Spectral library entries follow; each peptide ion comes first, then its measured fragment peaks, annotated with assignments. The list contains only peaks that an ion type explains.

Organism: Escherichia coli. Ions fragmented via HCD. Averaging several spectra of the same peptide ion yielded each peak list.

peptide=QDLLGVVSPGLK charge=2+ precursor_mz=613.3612
1) 86.097/100% [imm L/I]
2) 101.071/9% [a1]
3) 129.102/12% [y1-18]
4) 130.086/4% [y1-17]
5) 147.112/10% [y1]
6) 187.107/8% [VS internal]
7) 226.081/8% [b2-18]
8) 227.065/4% [b2-17]
9) 244.092/25% [b2]
10) 260.195/4% [y2]
11) 339.168/12% [b3-18]
12) 357.176/24% [b3]
13) 414.270/34% [y4]
14) 501.303/17% [y5]
15) 510.252/4% [b5-17]
16) 600.370/14% [y6]
17) 604.352/12% [p-18(2+)]
18) 699.435/8% [y7]
19) 756.458/44% [y8]
20) 869.545/15% [y9]
Confidence: firm